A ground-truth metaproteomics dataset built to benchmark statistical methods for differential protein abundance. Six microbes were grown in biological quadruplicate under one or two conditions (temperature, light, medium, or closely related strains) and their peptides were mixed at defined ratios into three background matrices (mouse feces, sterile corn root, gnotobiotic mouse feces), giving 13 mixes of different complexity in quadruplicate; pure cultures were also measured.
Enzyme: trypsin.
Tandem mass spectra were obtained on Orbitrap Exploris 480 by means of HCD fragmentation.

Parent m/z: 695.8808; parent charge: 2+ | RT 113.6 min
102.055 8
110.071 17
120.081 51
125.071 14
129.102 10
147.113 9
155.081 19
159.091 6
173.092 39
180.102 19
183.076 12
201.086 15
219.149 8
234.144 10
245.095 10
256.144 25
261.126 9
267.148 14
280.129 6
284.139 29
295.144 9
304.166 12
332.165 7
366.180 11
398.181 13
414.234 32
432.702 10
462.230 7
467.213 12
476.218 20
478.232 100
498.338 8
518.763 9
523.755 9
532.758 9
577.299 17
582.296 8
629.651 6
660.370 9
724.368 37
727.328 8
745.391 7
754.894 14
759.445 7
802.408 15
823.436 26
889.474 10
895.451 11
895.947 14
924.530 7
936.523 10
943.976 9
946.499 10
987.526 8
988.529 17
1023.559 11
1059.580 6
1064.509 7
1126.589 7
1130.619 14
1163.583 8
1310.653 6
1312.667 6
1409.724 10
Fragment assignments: 1130.619 is y12 | 304.166 is a3 | 946.499 is y10 | 129.102 is y1-H2O | 261.126 is b2 | 147.113 is y1 | 332.165 is b3 | 1059.580 is y11
Best match: LM(ox)ALDMGALIAGAK (0.90)
Modified residues: oxidation on M2 | Molecular formula: C60H107N15O18S2 | Calculated mass: 1389.7360 Da | Precursor mass error: +7.9 ppm | Intensity explained: 8% | Cleavages seen: 4 of 13 | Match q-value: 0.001
Likely co-fragmented peptide: EAPWNTLDHSLVFVPM(ox)SK, 3+, precursor 696.35. Ions: 201.086 is b2 | 234.144 is y2 | 478.232 is y4 | 577.299 is y5 | 724.368 is y6 | 823.436 is y7 | 936.523 is y8